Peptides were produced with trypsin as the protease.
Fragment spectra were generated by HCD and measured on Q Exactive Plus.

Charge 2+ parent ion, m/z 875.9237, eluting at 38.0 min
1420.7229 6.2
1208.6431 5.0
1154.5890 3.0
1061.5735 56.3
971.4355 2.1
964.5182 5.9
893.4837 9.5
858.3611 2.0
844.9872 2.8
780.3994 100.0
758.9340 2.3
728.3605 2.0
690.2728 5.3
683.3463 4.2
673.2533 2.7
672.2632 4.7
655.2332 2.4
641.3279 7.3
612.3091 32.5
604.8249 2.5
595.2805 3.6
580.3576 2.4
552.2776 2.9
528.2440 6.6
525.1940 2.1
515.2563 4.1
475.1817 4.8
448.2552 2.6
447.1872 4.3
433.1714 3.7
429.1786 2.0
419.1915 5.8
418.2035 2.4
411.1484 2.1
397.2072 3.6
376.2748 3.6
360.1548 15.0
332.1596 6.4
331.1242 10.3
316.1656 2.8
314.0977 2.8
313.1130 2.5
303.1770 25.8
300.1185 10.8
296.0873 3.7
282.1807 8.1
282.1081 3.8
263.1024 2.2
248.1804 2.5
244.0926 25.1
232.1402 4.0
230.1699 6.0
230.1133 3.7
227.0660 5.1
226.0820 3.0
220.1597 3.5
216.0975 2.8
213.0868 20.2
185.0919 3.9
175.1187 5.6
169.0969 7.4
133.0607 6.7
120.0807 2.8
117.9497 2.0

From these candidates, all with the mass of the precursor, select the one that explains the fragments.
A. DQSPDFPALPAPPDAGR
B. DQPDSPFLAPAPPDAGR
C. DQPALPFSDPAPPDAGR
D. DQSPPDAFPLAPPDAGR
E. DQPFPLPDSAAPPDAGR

Candidate A. Looking at matched b and y ions, we get 18 for A, 13 for B, 10 for C, 12 for D and 8 for E.

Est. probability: 0.99
Fragment matches:
120.0807  imm(F)
169.0969  PA internal
175.1187  y1
185.0919  SP internal
213.0868  PD internal
216.0975  a2
226.0820  b2-H2O
227.0660  b2-NH3
232.1402  y2
244.0926  b2
263.1024  DF internal
282.1081  SPD-H2O internal
282.1807  PAL internal
300.1185  SPD internal
303.1770  y3
313.1130  b3-H2O
314.0977  b3-NH3
316.1656  FPA internal
331.1242  b3
360.1548  PDF internal
411.1484  b4-NH3
418.2035  y4
447.1872  SPDF internal
515.2563  y5
525.1940  b5-H2O
528.2440  PDFPA internal
595.2805  y6-NH3
604.8249  y12^2
612.3091  y6
641.3279  PDFPAL internal
672.2632  b6-H2O
683.3463  y7
690.2728  b6
780.3994  y8
858.3611  b8
893.4837  y9
964.5182  y10
1061.5735  y11
1208.6431  y12
1420.7229  y14